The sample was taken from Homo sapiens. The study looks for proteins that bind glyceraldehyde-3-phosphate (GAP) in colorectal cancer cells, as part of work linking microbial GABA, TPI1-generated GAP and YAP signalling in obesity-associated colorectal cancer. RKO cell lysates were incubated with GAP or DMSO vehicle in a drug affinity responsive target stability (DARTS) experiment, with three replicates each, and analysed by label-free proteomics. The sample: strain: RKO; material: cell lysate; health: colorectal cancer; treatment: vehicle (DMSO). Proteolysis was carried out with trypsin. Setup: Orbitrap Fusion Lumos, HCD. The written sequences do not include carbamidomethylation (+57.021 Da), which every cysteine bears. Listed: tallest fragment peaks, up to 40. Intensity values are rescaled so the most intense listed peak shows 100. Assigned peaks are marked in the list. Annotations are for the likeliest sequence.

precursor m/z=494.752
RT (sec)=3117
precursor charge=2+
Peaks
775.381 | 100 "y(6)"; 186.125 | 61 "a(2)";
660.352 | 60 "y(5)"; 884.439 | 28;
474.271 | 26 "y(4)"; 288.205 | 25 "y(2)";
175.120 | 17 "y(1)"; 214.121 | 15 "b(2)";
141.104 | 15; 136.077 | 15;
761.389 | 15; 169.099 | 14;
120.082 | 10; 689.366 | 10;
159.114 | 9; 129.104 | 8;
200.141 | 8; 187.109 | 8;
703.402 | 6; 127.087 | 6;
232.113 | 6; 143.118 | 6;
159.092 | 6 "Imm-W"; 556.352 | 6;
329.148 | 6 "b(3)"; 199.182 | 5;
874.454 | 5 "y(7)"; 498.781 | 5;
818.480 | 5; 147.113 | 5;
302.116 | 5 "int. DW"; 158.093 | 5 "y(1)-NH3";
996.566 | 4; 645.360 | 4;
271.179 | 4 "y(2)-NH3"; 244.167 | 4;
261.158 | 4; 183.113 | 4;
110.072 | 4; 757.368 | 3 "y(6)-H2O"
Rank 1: NVDWGEIR (0.99)
PTMs: none | Molecular formula: C43H65N13O14 | Monoisotopic mass: 987.4774 Da | Matched intensity: 61% | Backbone bonds with an ion: 6 of 7 | Source protein: N-acetylgalactosaminyltransferase 7 (GALNT7, Q86SF2) | Position in protein: 531-538 | Species: Homo sapiens